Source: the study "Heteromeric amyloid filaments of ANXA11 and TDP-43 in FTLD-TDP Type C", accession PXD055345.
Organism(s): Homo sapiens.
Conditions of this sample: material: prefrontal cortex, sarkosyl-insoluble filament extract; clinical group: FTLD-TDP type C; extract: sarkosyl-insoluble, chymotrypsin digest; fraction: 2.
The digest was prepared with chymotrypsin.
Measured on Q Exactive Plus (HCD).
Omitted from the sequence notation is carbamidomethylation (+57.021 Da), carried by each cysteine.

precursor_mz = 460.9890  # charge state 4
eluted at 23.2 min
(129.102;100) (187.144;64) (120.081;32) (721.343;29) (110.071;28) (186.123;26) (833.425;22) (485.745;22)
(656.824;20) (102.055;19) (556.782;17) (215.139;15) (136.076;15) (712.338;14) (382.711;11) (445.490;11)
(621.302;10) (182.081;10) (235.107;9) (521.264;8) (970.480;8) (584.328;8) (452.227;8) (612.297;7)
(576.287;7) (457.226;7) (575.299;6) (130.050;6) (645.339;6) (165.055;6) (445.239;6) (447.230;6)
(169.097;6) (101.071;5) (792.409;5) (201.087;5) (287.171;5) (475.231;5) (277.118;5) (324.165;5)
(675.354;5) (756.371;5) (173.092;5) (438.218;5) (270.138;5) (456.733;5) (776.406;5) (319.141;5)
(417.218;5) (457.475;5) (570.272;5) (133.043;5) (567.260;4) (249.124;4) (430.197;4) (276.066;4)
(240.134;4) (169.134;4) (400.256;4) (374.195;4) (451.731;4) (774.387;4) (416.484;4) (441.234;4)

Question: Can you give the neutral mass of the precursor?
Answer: 1839.927 Da [(m/z − 1.00728) × 4].

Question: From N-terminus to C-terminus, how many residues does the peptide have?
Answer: Residues: 17.

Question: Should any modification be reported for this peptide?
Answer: No reportable modification.

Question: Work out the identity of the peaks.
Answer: 182.081: y1, 319.141: y2, 576.287: y4, 675.354: y5, 776.406: y6, 833.425: y7, 417.218: y7^2, 970.480: y8, 485.745: y8^2, 324.165: y8^3, 521.264: y9^2, 556.782: y10^2, 621.302: y11^2, 656.824: y12^2, 438.218: y12^3, 721.343: y13^2, 186.123: b2, 287.171: b3, 400.256: b4, 612.297: y11-H2O^2, 169.097: b2-NH3, 456.733: precursor-NH3^4, 173.092: EA-CO internal, 187.144: TI-CO internal, 201.087: EA internal, 215.139: TI internal, 102.055: E immonium, 110.071: H immonium, 136.076: Y immonium

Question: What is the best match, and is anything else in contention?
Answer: GKTIEAEAAHGTVTRHY
Estimated probability: 99%